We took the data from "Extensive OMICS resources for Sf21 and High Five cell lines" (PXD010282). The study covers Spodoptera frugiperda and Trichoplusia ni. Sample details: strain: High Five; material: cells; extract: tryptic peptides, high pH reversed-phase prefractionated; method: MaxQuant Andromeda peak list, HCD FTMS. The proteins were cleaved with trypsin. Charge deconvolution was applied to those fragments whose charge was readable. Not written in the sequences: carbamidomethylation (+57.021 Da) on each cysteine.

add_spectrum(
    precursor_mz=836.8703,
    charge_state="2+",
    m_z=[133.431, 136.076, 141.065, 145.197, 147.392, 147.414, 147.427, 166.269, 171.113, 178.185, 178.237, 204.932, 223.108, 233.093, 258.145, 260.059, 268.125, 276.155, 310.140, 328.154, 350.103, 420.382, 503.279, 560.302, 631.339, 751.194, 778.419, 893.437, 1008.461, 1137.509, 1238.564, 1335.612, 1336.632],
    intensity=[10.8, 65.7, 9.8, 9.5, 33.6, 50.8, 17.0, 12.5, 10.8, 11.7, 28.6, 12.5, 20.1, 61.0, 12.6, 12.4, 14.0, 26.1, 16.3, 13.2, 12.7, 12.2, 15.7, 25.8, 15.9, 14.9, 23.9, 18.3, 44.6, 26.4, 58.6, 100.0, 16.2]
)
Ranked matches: {"YSSPTEDDFAGNIEK": "high"}
Modifications: none; Molecular formula: C72H105N17O29; Precursor mass error: -0.2 ppm; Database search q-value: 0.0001; Residues the ladder does not order: Y1-S3, N12-I13, E14-K15
Fragment annotation: 276.155 = y2, 503.279 = y4, 560.302 = y5, 631.339 = y6, 778.419 = y7, 893.437 = y8, 1008.461 = y9, 1137.509 = y10, 1238.564 = y11, 1335.612 = y12, 258.145 = y2-18, 233.093 = b2-18, 223.108 = a2, 310.140 = a3, 136.076 = Imm-Y